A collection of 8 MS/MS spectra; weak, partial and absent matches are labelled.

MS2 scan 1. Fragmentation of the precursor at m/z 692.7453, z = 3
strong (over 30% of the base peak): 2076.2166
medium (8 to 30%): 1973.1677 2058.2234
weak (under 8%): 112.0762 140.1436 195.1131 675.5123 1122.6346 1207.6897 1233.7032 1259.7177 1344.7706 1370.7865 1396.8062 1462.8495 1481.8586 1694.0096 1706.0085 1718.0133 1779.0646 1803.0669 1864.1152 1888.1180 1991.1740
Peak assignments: nothing assigned
Suggested sequence: unassigned

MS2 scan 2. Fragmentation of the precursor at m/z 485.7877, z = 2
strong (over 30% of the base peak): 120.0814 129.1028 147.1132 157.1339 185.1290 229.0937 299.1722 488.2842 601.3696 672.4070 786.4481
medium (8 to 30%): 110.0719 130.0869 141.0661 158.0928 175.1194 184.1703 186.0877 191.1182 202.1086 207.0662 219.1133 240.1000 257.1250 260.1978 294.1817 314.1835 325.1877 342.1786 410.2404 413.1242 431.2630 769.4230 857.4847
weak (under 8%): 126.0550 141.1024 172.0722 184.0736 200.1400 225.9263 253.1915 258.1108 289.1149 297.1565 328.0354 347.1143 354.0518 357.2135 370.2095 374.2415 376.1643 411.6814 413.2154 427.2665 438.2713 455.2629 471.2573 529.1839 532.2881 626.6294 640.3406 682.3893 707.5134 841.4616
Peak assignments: y1 (147.1132), y2 (260.1978), y3 (374.2415), y4 (431.2630), y5 (488.2842), y6 (601.3696), y7 (672.4070), y8 (786.4481), y9 (857.4847), b2 (185.1290), b3 (299.1722), b4 (370.2095), y1-H2O (129.1028), y1-NH3 (130.0869), y3-NH3 (357.2135), y5-NH3 (471.2573), y8-NH3 (769.4230), a2 (157.1339), int(AN-CO) (158.0928), int(GN) (172.0722), int(AN) (186.0877), int(GGN) (229.0937), int(ANA) (257.1250), int(LGGN) (342.1786)
Suggested sequence: LANALGGNIK (prob. 0.99)
Modifications: none; Calculated monoisotopic mass: 969.5607 Da; Mass error: +0.1 ppm

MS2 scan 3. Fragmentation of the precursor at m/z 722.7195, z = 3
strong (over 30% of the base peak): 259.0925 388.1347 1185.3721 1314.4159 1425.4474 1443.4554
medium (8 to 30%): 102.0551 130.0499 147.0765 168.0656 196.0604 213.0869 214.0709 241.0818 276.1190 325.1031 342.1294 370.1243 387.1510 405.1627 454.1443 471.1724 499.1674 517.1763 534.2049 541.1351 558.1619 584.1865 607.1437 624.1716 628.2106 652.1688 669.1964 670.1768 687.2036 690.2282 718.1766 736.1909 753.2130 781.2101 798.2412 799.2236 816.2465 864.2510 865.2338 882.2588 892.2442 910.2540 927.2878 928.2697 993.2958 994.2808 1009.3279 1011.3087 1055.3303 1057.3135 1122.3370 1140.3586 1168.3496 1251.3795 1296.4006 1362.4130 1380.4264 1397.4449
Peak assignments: nothing assigned
Suggested sequence: none found

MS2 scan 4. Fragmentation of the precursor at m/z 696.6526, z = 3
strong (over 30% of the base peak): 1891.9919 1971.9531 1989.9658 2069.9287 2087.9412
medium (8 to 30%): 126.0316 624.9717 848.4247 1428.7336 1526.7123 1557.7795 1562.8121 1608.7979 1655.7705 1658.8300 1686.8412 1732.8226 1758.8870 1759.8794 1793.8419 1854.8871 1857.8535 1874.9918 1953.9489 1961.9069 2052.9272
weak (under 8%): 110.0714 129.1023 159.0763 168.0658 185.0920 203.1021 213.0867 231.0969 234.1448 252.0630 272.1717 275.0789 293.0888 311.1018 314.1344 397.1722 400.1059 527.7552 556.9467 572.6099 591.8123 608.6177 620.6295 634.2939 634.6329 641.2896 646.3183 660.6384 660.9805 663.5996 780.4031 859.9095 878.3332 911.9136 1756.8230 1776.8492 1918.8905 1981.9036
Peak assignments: nothing assigned
Suggested sequence: no confident match

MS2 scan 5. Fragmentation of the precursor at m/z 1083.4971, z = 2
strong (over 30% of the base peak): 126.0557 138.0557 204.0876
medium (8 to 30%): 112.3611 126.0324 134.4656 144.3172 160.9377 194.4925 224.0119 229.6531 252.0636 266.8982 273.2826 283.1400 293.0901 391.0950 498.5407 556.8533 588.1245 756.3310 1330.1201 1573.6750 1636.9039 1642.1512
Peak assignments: nothing assigned
Suggested sequence: not identified

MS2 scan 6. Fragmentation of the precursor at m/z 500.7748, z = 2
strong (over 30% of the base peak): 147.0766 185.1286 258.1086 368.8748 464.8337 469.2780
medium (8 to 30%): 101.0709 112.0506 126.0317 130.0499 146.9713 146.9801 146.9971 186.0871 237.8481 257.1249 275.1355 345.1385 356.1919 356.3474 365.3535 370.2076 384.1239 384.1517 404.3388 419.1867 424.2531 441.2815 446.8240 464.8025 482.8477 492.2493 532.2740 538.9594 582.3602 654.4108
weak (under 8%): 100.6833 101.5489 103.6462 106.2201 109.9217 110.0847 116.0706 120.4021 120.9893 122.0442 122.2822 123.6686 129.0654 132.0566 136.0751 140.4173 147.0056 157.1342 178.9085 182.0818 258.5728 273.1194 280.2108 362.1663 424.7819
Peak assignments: y1 (147.0766), y2 (275.1355), y3 (362.1663), y4 (419.1867), y5 (532.2740), b2 (185.1286), b4 (370.2076), b5 (469.2780), b6 (582.3602), y1-H2O (129.0654), y1-NH3 (130.0499), y2-H2O (257.1249), y2-NH3 (258.1086), y3-NH3 (345.1385), a2 (157.1342), a5 (441.2815), int(GSQ) (273.1194), int(AGQV) (356.1919), imm(Q) (101.0709)
Suggested sequence: IAGQVLGSQQ (prob. 0.99)
Modifications: none; Calculated monoisotopic mass: 999.5349 Da; Mass error: +0.1 ppm

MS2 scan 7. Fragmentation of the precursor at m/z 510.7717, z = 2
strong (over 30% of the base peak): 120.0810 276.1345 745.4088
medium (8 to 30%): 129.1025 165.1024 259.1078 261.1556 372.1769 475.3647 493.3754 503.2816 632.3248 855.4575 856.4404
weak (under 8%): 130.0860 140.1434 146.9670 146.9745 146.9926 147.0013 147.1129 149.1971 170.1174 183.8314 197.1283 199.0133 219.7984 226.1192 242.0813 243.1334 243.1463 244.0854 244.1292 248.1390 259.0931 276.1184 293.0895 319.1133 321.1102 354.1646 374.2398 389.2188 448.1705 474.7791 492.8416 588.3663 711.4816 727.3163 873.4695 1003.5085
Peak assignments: y1 (147.1129), y2 (261.1556), y3 (374.2398), y4 (503.2816), y5 (632.3248), y6 (745.4088), y7 (873.4695), b2 (276.1345), b3 (389.2188), y1-H2O (129.1025), y1-NH3 (130.0860), y2-H2O (243.1463), y2-NH3 (244.1292), y7-H2O (855.4575), y7-NH3 (856.4404), b2-NH3 (259.1078), a2 (248.1390), int(IE) (243.1334), int(EE) (259.0931), int(IEE-H2O) (354.1646), int(IEE) (372.1769), imm(F) (120.0810)
Suggested sequence: FQIEELNK (prob. 0.99)
Modifications: none; Calculated monoisotopic mass: 1019.5288 Da; Mass error: +0.1 ppm

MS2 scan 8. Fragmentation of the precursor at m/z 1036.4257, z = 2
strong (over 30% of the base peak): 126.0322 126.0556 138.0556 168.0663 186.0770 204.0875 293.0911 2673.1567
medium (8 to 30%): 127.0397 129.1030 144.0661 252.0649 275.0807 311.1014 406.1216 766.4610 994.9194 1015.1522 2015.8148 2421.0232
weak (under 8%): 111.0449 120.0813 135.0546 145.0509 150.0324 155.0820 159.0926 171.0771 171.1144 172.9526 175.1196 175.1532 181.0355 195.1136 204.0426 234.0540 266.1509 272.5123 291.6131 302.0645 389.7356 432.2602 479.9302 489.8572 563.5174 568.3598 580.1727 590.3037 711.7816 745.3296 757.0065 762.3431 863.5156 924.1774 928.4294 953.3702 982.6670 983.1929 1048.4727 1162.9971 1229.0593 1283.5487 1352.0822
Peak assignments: nothing assigned
Suggested sequence: unknown

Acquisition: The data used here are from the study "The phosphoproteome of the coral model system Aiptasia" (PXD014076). Sampled organism(s): Exaiptasia diaphana. The proteins had been digested by trypsin. Where isotope peaks gave a fragment's charge, it was converted to its singly charged m/z.